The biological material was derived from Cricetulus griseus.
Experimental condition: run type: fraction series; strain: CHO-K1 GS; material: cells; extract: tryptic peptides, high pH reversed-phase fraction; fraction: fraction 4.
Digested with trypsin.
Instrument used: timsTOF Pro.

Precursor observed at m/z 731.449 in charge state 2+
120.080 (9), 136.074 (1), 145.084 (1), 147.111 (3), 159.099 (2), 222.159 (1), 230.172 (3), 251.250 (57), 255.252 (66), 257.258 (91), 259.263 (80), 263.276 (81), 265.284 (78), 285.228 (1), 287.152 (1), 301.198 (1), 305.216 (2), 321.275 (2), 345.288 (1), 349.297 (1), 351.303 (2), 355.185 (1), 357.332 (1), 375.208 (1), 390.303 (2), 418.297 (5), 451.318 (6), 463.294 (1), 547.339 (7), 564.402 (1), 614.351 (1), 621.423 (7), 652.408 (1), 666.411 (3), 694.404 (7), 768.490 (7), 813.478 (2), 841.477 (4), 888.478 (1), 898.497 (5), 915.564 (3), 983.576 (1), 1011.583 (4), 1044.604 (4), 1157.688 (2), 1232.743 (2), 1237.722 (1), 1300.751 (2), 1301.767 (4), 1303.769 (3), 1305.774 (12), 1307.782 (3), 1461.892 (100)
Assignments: y(1) +K(+304.21) 451.32; y(2) +L 564.40; y(3) +G 621.42; y(4) +F 768.49; y(5) +F 915.56; y(6) +E 1044.60; b(1) +(+304.21)-L 418.30; b(2) +E 547.34; b(3) +F 694.40; b(4) +F 841.48; b(5) +G 898.50; b(6) +L 1011.58; a(1) 390.30; a(3) 666.41; a(4) 813.48; parent 1461.89; imm(F) 120.08; tag ion 305.22
Sequence: (+304.21)-LEFFGLK(+304.21)
Reliability: 0.90
Molecular formula: C59[13C]14H114N10[15N]4O16
Theoretical neutral mass: 1460.8888 Da
Cleavages seen: 6 of 6
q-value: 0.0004
Stretches of unproven order: none